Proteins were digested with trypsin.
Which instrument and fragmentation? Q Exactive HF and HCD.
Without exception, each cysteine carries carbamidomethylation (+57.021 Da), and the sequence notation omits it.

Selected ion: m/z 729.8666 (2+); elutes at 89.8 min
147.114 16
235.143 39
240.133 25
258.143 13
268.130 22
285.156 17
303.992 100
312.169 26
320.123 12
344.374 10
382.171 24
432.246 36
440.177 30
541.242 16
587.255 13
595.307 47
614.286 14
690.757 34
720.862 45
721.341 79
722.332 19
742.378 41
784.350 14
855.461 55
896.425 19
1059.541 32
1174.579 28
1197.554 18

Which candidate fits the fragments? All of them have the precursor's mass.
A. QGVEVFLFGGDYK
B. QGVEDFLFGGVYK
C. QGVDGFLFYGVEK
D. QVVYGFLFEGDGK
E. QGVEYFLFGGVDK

C, peptide QGVDGFLFYGVEK.

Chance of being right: 99%
Peaks accounted for:
147.114: y1
258.143: y2-18
268.130: b3-17
285.156: b3
320.123: int DGF
382.171: b4-18
432.246: y4
440.177: b5-17
595.307: y5
720.862: precursor-18^2
742.378: y6
855.461: y7
1059.541: y9
1174.579: y10